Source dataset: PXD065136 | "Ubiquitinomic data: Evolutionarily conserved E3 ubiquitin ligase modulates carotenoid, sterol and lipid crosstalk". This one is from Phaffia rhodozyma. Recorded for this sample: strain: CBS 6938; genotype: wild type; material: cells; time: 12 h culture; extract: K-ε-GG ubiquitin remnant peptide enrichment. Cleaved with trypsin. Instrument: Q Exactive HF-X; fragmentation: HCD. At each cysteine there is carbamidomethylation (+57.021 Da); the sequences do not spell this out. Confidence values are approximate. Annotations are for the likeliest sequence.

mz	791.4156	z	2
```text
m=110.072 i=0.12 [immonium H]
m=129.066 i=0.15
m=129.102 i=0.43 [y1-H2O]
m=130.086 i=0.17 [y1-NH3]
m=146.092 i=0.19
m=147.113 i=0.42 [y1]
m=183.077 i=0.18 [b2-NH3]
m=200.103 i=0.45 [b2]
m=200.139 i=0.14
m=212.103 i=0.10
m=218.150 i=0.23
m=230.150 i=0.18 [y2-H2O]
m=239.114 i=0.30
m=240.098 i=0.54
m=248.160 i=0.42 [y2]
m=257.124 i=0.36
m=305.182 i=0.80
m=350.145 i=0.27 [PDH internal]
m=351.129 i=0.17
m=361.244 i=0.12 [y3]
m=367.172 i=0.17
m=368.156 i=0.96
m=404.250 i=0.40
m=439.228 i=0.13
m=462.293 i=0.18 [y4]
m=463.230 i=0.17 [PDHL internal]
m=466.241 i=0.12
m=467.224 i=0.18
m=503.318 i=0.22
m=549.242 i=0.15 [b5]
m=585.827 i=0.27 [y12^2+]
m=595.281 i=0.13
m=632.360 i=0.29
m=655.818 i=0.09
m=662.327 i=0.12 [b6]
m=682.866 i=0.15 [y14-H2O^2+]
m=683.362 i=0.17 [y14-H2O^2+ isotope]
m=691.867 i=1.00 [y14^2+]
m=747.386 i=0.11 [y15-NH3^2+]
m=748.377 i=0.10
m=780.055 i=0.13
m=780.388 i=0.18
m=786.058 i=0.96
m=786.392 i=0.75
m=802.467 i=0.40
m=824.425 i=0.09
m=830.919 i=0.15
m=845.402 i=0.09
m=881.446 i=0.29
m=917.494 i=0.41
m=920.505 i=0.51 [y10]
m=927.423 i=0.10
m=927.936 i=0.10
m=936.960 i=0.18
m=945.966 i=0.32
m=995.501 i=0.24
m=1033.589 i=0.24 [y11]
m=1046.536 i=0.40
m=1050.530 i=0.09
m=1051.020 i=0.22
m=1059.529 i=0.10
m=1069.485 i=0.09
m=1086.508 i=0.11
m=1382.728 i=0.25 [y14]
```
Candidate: AQPDHLGSAGSVTITK - 99%
PTMs: none
Chemical formula: C67H112N20O24
Error: +0.5 ppm
Explained intensity: 35%
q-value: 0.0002
From protein: 60 kDa chaperonin (A0A0F7SNM6)
Position in protein: 335-350
Measured neutral mass: 1580.817 Da
Order not fixed by the main ion series: A1-Q2, P3-D4, G7-V12